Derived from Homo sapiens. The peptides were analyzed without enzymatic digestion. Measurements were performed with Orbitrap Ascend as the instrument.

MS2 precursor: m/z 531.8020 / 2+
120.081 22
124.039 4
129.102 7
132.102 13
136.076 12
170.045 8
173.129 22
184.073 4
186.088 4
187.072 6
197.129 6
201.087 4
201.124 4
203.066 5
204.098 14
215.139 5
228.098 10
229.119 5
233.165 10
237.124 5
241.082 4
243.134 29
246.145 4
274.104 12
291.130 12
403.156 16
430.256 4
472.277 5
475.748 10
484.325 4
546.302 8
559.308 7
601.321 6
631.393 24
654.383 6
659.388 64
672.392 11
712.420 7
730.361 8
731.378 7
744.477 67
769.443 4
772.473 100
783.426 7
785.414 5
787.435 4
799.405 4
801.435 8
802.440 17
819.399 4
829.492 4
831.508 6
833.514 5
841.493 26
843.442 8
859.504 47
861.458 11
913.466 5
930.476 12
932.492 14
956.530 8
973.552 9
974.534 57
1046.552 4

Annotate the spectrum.
204.10 is y2+; 291.13 is y3+; 802.44 is y7+; 546.30 is b4+; 659.39 is b5+; 772.47 is b6+; 859.50 is b7+; 430.26 is b7++; 973.55 is b8+; 186.09 is y2-H2O+; 187.07 is y2-NH3+; 274.10 is y3-NH3+; 785.41 is y7-NH3+; 841.49 is b7-H2O+; 233.17 is a2+; 631.39 is a5+; 744.48 is a6+; 831.51 is a7+; 173.13 is int(IS-CO); 201.12 is int(IS); 215.14 is int(EL-CO); 243.13 is int(EL); 120.08 is F immonium

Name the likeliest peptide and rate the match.
1. FLRELISNA (90%)
2. FIRELISNA (5%)
I/L variants: identical fragment masses.

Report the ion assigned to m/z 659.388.
You are looking at b5+ at m/z 659.388, which corresponds to the first 5 residues (FLREL), charge 1+.

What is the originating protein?
Endoplasmin (HSP90B1, P14625), residues 100 to 108 (other genes whose proteins hold it: 2).

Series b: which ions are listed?
b4, b5, b6, b7 and b8.

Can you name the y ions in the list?
y2, y3 and y7.